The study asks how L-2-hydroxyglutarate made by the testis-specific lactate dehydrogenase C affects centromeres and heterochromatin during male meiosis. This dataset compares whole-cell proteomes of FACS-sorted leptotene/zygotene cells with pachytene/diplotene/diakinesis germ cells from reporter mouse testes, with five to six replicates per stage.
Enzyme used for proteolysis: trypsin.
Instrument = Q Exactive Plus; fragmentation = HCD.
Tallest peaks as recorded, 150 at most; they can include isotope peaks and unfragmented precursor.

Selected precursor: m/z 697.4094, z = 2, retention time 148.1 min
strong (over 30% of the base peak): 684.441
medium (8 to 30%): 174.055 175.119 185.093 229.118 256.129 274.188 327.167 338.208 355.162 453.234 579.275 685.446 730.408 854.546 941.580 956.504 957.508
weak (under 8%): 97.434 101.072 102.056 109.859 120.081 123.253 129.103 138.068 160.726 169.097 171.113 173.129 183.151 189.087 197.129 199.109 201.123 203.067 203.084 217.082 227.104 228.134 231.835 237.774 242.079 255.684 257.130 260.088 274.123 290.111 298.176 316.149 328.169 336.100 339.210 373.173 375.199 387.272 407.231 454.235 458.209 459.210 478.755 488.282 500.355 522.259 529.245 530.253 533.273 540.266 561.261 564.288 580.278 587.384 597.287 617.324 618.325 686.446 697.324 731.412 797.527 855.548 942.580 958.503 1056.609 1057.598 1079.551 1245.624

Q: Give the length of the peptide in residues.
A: 13 residues in total.

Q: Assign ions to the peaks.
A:
m/z 175.119: y1 +R
m/z 274.188: y2 +V
m/z 387.272: y3 +L
m/z 500.355: y4 +L
m/z 587.384: y5 +S
m/z 684.441: y6 +P
m/z 797.527: y7 +L
m/z 854.546: y8 +G
m/z 941.580: y9 +S
m/z 1056.609: y10 +D
m/z 338.208: b3 +[Gln->pyro-Glu]-QLL
m/z 453.234: b4 +D
m/z 540.266: b5 +S
m/z 597.287: b6 +G
m/z 522.259: b5-H2O
m/z 579.275: b6-H2O
m/z 197.129: a2
m/z 171.113: internal GL
m/z 173.129: internal SL-CO
m/z 185.093: internal PS
m/z 201.123: internal SL
m/z 203.067: internal DS
m/z 229.118: internal LD
m/z 242.079: internal DSG-H2O
m/z 260.088: internal DSG
m/z 298.176: internal LPS
m/z 316.149: internal LDS
m/z 373.173: internal LDSG
m/z 101.072: imm(Q)
m/z 339.210: b3 13C
m/z 454.235: b4 13C
m/z 580.278: b6-H2O 13C
m/z 685.446: y6 13C
m/z 686.446: y6 13C2
m/z 855.548: y8 13C
m/z 942.580: y9 13C

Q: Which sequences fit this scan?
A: [Gln->pyro-Glu]-QLLDSGLPSLLVR [99%]

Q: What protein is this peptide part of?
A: Dual E2 ubiquitin-conjugating enzyme/E3 ubiquitin-protein ligase BIRC6 (Birc6, O88738), residues 3648 to 3660.

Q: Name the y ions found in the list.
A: y1, y2, y3, y4, y5, y6, y7, y8, y9 and y10.

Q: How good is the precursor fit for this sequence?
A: m/z calculated: 697.4061. Resulting error: +4.7 ppm.

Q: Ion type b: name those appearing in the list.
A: b3, b4, b5 and b6.